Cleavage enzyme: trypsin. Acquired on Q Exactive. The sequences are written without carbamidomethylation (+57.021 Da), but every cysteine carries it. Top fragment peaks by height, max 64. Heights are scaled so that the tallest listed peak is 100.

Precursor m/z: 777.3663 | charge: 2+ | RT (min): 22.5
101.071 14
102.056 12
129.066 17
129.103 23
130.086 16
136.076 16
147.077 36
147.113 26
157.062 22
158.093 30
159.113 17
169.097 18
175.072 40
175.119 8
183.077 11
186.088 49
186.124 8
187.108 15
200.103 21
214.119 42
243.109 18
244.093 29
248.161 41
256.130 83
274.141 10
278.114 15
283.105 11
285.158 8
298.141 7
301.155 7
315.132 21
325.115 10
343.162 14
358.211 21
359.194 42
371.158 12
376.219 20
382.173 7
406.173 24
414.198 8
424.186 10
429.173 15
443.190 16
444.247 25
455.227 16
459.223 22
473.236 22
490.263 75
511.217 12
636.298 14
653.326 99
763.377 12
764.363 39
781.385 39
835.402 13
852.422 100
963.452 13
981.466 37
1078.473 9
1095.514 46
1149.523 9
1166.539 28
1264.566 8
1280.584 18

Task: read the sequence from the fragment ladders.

Since the precursor at m/z 777.3663 has charge 2+, its neutral mass is 1552.718 Da.

Take water plus a proton (19.018) as the start and read the y series from the C-terminus:
y1 147.113: +128.095 = K
y2 248.161: +101.048 = T
y3 376.219: +128.058 = Q
y4 490.263: +114.044 = N
y5 653.326: +163.063 = Y
y6 781.385: +128.059 = Q
y7 852.422: +71.037 = A
y8 981.466: +129.044 = E
y9 1095.514: +114.048 = N
y10 1166.539: +71.025 = A
y11 1280.584: +114.045 = N
Going from the last y ion to the whole peptide (MH+): 273.14 = residues not identified by this step

b ladder as read from the N-terminus, with a proton (1.007) as the base:
b2 175.072: +174.065 = perhaps S + S
b3 274.141: +99.069 = V
b5 459.223: +185.082 = tentatively A + N, or G + Q, order unknown

These singly charged ions give only part of the sequence: <174.065>VNANEAQYNQTK.

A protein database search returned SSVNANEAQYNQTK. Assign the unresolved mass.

- SS: calculated 174.064, observed 174.065
Whole peptide: calculated 1552.712 Da, measured 1552.718.

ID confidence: confident, 99%
Peak identities:
  101.071 imm(Q)
  102.056 imm(E)
  129.103 y1-H2O
  130.086 y1-NH3
  136.076 imm(Y)
  147.077 a2
  147.113 y1
  157.062 b2-H2O
  158.093 int(NA-CO)
  159.113 int(SV-CO)
  169.097 int(SV-H2O)
  175.072 b2
  186.088 int(NA)
  186.124 int(VN-CO)
  187.108 int(SV)
  200.103 int(AQ)
  214.119 int(VN)
  243.109 int(NQ)
  244.093 int(NE)
  248.161 y2
  256.130 b3-H2O
  274.141 b3
  278.114 int(YN)
  285.158 int(VNA)
  315.132 int(ANE)
  358.211 y3-H2O
  359.194 y3-NH3
  371.158 b4-NH3
  376.219 y3
  406.173 int(QYN)
  429.173 int(NANE)
  443.190 int(NEAQ)
  459.223 b5
  473.236 y4-NH3
  490.263 y4
  636.298 y5-NH3
  653.326 y5
  763.377 y6-H2O
  764.363 y6-NH3
  781.385 y6
  835.402 y7-NH3
  852.422 y7
  963.452 y8-H2O
  981.466 y8
  1078.473 y9-NH3
  1095.514 y9
  1149.523 y10-NH3
  1166.539 y10
  1280.584 y11